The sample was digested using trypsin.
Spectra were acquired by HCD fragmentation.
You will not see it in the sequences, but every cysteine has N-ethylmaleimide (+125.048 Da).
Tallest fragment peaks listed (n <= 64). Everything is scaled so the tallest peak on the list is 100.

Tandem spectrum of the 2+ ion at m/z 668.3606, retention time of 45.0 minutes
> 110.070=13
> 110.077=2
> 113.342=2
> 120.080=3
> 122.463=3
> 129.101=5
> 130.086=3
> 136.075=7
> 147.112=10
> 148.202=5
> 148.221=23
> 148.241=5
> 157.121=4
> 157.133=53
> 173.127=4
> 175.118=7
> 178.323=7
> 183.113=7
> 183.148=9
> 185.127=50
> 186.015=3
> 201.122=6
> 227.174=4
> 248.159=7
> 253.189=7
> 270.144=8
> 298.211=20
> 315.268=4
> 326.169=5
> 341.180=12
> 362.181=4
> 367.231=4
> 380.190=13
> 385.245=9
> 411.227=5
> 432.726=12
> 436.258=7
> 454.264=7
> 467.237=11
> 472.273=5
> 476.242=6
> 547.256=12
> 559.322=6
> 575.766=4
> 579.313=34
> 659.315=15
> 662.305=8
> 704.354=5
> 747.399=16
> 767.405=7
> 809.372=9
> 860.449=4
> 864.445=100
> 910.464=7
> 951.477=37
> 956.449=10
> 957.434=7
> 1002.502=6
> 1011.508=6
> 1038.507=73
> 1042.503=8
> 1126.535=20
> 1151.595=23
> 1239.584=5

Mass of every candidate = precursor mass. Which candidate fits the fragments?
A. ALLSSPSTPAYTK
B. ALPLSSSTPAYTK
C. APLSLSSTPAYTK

Candidate A, ALLSSPSTPAYTK.

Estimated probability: 99%
Peak identities:
129.10,y1-H2O
130.09,y1-NH3
136.08,imm(Y)
147.11,y1
157.13,a2
173.13,int(LS-CO)
183.11,int(LS-H2O)
185.13,b2
201.12,int(LS)
227.17,int(LL)
248.16,y2
270.14,int(TPA)
298.21,b3
367.23,b4-H2O
385.25,b4
411.23,y3
432.73,y8^2
454.26,b5-H2O
467.24,y9-H2O^2
472.27,b5
476.24,y9^2
579.31,y5
864.45,y8
951.48,y9
1038.51,y10
1151.60,y11